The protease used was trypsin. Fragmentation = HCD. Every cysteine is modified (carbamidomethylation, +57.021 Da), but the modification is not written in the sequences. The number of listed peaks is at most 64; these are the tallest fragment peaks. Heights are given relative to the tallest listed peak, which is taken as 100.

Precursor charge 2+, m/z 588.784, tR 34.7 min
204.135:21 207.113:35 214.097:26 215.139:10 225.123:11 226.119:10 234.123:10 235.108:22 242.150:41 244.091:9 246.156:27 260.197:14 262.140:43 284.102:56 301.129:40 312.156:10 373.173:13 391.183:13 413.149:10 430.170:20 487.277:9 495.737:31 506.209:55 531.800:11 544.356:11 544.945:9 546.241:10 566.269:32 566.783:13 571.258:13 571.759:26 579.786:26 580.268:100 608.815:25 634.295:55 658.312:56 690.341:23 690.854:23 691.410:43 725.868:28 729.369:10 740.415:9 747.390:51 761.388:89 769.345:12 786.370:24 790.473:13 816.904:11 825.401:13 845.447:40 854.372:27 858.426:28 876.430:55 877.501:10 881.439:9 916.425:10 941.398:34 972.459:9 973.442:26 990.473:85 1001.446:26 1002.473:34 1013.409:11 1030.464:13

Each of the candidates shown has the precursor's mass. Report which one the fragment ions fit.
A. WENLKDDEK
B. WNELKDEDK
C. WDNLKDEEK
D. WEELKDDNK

Option B, WNELKDEDK.

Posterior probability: 99%
Fragment ions:
y2	262.140
y3	391.183
y4	506.209
y5	634.295
y6	747.390
y7	876.430
y8	990.473
y8(2+)	495.737
b2	301.129
b3	430.170
b6	786.370
b8	1030.464
y3-H2O	373.173
y6-H2O	729.369
y7-H2O	858.426
y8-H2O	972.459
y8-NH3	973.442
b2-NH3	284.102
b3-NH3	413.149
b6-NH3	769.345
b8-NH3	1013.409
precursor-NH3(2+)	580.268
int(NE)	244.091